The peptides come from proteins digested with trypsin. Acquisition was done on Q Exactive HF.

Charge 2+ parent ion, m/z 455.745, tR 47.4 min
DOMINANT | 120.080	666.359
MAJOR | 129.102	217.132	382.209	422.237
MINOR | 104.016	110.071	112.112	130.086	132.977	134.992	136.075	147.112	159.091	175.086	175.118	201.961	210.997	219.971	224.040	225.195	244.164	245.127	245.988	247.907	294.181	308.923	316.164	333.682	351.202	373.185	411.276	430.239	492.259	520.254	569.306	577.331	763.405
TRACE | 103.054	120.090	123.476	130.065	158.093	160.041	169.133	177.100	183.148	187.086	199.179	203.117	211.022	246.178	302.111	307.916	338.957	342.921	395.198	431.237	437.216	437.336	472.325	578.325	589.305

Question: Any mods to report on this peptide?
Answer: None.

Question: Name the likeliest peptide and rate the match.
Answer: FPPFAGFK
Posterior probability: 0.99
Alternatives: -

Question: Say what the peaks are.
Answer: 120.080 imm(F), 129.102 y1-H2O, 130.086 y1-NH3, 147.112 y1, 217.132 a2, 245.127 b2, 294.181 y2, 316.164 internal PFA, 333.682 y6++, 351.202 y3, 373.185 internal PFAG, 382.209 y7++, 422.237 y4, 520.254 internal PFAGF, 569.306 y5, 666.359 y6, 763.405 y7

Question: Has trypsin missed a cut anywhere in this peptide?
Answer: No missed sites.

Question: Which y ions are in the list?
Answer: y1, y2, y3, y4, y5, y6 and y7.

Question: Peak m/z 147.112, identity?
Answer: At m/z 147.112 the ion is y1, which denotes the last residue (K), charge 1+.